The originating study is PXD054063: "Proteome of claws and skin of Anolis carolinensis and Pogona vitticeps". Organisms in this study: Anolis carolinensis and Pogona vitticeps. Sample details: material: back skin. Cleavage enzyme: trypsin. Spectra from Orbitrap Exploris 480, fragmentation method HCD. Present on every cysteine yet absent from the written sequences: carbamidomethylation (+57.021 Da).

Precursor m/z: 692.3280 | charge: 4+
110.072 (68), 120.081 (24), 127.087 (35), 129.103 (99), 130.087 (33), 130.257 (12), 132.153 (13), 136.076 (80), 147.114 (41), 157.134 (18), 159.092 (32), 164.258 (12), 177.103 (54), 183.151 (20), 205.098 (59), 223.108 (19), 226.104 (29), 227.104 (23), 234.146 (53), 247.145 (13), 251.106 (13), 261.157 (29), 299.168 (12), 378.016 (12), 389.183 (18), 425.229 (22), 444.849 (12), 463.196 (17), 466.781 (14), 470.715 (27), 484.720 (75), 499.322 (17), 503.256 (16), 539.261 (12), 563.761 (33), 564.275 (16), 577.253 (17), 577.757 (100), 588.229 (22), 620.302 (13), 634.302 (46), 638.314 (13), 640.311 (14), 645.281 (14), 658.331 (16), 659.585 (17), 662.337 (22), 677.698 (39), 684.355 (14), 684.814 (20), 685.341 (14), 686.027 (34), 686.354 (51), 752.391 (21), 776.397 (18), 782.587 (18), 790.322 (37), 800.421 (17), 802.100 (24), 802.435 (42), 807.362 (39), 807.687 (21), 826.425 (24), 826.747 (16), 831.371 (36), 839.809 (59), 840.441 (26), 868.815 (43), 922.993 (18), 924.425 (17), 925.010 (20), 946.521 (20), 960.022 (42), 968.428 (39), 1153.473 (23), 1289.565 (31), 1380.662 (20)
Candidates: {"MDREEIGHWILPPDYDHAEVESK": 0.90}
PTMs: none
Mass error: +2.7 ppm
Cleavages seen: 9 of 22
Measured neutral mass: 2765.283 Da
Matched peaks:
- 147.11: y1
- 234.15: y2
- 662.34: y6
- 1289.57: y11
- 645.28: y11++
- 831.37: b7
- 968.43: b8
- 484.72: b8++
- 577.76: b9++
- 634.30: b10++
- 1380.66: b11
- 129.10: y1-H2O
- 130.09: y1-NH3
- 684.81: y12-H2O++
- 588.23: int PPDYD
- 110.07: imm(H)
- 136.08: imm(Y)
- 159.09: imm(W)